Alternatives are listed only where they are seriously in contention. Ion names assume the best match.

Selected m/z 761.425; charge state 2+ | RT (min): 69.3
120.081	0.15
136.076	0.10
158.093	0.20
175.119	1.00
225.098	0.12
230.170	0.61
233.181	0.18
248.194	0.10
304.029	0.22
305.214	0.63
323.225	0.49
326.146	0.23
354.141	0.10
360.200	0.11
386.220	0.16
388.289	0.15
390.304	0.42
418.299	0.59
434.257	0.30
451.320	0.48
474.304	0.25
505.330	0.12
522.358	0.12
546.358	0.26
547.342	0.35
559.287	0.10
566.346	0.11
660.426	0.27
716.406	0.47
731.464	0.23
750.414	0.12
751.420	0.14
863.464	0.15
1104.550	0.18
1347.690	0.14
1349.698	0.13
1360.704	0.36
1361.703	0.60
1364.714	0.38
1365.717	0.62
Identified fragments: 158.093 [y1-17] | 175.119 [y1] | 305.214 [tag ion] | 360.200 [y3] | 390.304 [a1] | 418.299 [b1] | 546.358 [b2] | 716.406 [y7] | 863.464 [b5] | 1104.550 [y10]
Candidate: (+304.21)-LQMEGVSLGQR
Match confidence: 0.99
Modifications: a TMTpro tag on the N-terminus
Formula: C58[13C]7H113N17[15N]2O20S
Monoisotopic mass: 1520.8306 Da
Matched intensity: 35%
Bond coverage: 6 of 10
Measured neutral mass: 1520.835 Da
Residues whose order the peaks leave open: M3-E4, V6-L8, G9-Q10

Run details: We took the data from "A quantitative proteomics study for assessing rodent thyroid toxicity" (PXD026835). Biological source: Rattus norvegicus. Sample details: strain: Wistar (RjHan:WI), male; material: liver; fraction: 1. Proteins were digested with trypsin. Which instrument and fragmentation? Q Exactive HF and HCD.